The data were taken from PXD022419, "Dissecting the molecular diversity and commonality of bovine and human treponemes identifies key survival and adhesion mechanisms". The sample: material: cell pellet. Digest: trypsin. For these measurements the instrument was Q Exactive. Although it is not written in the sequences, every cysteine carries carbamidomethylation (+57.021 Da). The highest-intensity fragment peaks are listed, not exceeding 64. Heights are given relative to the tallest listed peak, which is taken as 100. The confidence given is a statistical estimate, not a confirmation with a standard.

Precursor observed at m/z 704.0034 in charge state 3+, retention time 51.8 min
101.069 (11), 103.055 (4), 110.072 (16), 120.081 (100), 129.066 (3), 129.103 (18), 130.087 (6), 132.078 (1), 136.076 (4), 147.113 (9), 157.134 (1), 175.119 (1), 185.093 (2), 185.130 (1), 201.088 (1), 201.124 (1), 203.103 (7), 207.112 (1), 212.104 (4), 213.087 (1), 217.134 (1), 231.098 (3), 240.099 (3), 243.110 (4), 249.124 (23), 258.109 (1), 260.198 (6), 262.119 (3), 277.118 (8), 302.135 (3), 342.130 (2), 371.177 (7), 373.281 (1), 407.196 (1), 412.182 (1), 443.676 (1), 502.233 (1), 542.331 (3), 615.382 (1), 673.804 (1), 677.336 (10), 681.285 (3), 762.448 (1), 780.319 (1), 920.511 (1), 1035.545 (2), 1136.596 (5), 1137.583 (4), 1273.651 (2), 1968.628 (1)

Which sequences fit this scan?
{"FEQTEAMHTDSAFNQLLK": 0.99}

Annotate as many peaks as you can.
147.11 y(1); 260.20 y(2); 373.28 y(3); 615.38 y(5); 762.45 y(6); 920.51 y(8); 1035.55 y(9); 1136.60 y(10); 1273.65 y(11); 277.12 b(2); 129.10 y(1)-H2O; 130.09 y(1)-NH3; 249.12 a(2); 201.09 internal EA; 203.10 internal TE-CO; 213.09 internal TE-H2O; 231.10 internal TE; 240.10 internal EQ-H2O; 243.11 internal NQ; 258.11 internal EQ; 262.12 internal FN; 302.14 internal TEA; 110.07 imm(H); 120.08 imm(F)

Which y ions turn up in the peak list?
y1, y2, y3, y5, y6, y8, y9, y10 and y11.

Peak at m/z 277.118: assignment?
That peak, m/z 277.118, is b(2): the first 2 residues (FE), charge 1+.

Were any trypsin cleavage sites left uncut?
Zero.